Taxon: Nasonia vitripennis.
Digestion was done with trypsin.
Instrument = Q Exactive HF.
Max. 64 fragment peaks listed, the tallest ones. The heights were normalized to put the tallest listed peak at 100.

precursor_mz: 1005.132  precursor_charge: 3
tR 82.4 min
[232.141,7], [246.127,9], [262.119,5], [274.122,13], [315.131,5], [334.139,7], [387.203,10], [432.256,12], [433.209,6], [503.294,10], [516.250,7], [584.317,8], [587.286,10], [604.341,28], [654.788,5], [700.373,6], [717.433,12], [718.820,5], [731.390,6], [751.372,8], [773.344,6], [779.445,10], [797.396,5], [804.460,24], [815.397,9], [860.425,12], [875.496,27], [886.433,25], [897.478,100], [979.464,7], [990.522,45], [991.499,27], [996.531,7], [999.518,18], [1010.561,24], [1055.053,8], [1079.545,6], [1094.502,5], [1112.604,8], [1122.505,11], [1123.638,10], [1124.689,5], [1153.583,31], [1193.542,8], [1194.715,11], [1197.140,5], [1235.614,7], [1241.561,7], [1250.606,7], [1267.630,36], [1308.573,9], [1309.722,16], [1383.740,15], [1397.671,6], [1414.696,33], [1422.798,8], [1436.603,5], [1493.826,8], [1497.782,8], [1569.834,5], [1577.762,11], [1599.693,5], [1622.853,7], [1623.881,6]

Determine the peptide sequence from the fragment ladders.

Neutral mass 3012.374 Da (precursor m/z 1005.132, 3+).

In the y series, reading runs from the C-terminus and begins at water plus a proton (19.018):
y2 232.141: +213.123 = maybe G + R, or N + V; order not shown
y4 432.256: +200.115 = maybe L/I + S, or T + V; order not shown
y5 503.294: +71.038 = A
y6 604.341: +101.047 = T
y7 717.433: +113.092 = L/I
y8 804.460: +87.027 = S
y9 875.496: +71.036 = A
y10 990.522: +115.026 = D
y11 1153.583: +163.061 = Y
y12 1267.630: +114.047 = N
y13 1414.696: +147.066 = F
y14 1577.762: +163.066 = Y
Spacing between the final y ion and MH+: 1435.62 = an unassigned stretch

b ions, from the N-terminus, starting at a proton (1.007):
b(n) 584.317: +583.310 = an unassigned stretch
b(n) 731.390: +147.073 = F
b(n) 860.425: +129.035 = E
b(n) 1122.505: +262.080 = maybe D + F, or D + M(+15.99), or M + M; order not shown
b(n) 1193.542: +71.037 = A
b(n) 1308.573: +115.031 = D
b(n) 1599.693: +291.120 = maybe Q + Y; order not shown

Given the precursor mass, the b ion at 1308.573 and the y ion at 1577.762 break bonds that are 128.05 apart: Q

Result: [583.310 Da]FE[262.080 Da]ADQYFNYDASLTA[200.115 Da][213.123 Da], incomplete where a mass is shown. Leu and Ile weigh the same, so both are written L.

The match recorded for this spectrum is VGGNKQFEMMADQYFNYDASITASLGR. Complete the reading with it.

Gap 583.310 -> VGGNKQ (583.308)
Gap 262.080 -> MM (262.081)
Gap 200.115 -> SL (200.116)
Gap 213.123 -> GR (213.123)
Whole peptide: calculated 3012.375 Da, measured 3012.374.

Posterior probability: 99%
Annotated peaks: 990.522 [y10], 1267.630 [y12], 1414.696 [y13], 1153.583 [y11], 604.341 [y6], 875.496 [y9], 804.460 [y8], 717.433 [y7], 860.425 [b8], 432.256 [y4], 1577.762 [y14], 1122.505 [b10], 503.294 [y5], 1308.573 [b12], 584.317 [b6], 1193.542 [b11], 232.141 [y2], 1250.606 [y12-NH3], 731.390 [b7], 1397.671 [y13-NH3], 654.788 [b12++], 315.131 [int. ADQ], 1599.693 [b14], 718.820 [b13++], 262.119 [int. FN]
Likely also present: C[Carbamidomethyl]LIEALDAILPPSRPTDK/2 at m/z 1005.04, with 274.122 [b2], 387.203 [b3], 516.250 [b4], 587.286 [b5], 700.373 [b6], 815.397 [b7], 886.433 [b8], 897.478 [y8], 999.518 [b9], 1010.561 [y9], 1112.604 [b10], 1422.798 [y13], 1493.826 [y14]